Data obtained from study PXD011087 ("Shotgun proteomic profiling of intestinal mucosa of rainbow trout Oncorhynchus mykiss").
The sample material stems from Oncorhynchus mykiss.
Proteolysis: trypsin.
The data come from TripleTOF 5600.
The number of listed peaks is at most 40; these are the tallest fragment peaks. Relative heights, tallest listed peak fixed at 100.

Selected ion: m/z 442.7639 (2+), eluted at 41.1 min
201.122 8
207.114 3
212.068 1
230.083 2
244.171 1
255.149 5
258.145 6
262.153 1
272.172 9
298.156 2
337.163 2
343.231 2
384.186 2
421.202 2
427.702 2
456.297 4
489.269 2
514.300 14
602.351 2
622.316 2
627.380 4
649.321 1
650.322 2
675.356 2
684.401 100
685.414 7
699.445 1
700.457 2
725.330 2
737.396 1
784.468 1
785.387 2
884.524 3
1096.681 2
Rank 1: TVGLLEPR [0.99]
Monoisotopic mass: 883.5127 Da
Mass error: +0.6 ppm
Share of listed intensity explained: 75%
Bond coverage: 4 of 7
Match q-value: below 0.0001
Measured neutral mass: 883.513 Da
Stretches of unproven order: T1-V2, L5-E6, P7-R8
Assigned peaks: 684.401 (y6), 514.300 (y4), 272.172 (y2), 201.122 (b2), 258.145 (b3), 255.149 (y2-NH3), 627.380 (y5), 884.524 (prec), 384.186 (y3-NH3)